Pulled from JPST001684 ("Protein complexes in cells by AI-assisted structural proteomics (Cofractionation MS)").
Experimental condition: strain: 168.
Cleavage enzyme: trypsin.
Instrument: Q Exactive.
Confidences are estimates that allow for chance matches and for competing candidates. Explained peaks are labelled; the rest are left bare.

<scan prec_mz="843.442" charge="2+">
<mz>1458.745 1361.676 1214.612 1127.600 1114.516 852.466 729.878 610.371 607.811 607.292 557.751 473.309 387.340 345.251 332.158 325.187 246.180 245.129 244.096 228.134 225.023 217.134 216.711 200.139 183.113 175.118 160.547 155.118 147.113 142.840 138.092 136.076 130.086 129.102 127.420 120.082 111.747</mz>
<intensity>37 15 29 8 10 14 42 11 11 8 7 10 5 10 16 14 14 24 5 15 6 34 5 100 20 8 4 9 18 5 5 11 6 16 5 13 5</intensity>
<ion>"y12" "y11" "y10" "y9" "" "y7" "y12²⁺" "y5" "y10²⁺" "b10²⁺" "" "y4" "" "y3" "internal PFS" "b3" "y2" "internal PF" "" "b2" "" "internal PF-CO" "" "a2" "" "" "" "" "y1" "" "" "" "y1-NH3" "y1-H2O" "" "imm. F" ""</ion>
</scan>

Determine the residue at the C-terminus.
Lysine, symbol K.

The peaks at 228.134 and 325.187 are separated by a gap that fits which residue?
The gap comes to 97.053. The residue that fits is proline (P), residue mass 97.053.

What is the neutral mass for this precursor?
1684.869 Da, found by subtracting 1.00728 from the m/z and multiplying the difference by 2.

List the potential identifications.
{"NLPFSFQNQHQVVK": "confident"}